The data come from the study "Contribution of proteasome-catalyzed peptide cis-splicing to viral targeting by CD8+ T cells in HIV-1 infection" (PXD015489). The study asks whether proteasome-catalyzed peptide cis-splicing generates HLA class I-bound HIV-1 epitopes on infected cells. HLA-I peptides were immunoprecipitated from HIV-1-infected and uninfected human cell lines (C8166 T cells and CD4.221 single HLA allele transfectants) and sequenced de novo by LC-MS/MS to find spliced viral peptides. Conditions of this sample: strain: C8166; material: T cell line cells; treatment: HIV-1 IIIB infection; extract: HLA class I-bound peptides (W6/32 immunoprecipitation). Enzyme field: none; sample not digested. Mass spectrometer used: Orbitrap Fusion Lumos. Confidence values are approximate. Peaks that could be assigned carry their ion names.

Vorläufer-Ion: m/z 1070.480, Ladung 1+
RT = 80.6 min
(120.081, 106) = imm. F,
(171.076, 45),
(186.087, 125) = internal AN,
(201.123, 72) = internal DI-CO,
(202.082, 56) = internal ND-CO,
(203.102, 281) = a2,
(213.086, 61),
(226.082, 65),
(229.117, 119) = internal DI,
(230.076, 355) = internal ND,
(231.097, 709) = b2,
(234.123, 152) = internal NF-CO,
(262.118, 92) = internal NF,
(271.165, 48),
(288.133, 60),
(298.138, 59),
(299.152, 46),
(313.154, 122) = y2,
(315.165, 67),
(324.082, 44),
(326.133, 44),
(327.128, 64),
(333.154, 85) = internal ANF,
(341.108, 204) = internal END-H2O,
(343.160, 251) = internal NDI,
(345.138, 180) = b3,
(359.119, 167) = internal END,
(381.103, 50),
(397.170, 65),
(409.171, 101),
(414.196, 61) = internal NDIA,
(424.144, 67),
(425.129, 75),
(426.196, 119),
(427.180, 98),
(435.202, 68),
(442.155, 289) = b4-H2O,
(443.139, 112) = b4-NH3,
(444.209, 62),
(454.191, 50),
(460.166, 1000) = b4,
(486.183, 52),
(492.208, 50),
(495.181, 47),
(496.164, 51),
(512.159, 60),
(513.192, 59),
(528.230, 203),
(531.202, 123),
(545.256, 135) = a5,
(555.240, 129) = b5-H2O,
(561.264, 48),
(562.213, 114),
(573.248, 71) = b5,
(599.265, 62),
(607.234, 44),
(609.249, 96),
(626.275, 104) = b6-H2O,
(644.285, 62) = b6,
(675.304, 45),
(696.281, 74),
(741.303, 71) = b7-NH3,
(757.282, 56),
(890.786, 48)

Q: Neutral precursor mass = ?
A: From (m/z − 1.00728) × 1 we get 1069.473 Da.

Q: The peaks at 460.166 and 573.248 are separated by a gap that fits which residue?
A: Observed 113.082, residue mass 113.084, matched to leucine or isoleucine (L/I).

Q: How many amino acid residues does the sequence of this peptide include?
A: The peptide has 9 residues.

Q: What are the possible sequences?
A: TENDIANFF (99%)

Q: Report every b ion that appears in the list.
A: b2, b3, b4, b5 and b6.

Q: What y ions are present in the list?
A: y2.

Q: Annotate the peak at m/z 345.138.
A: m/z: 345.138 | Ion: b3 | Description: the first 3 residues (TEN), charge 1+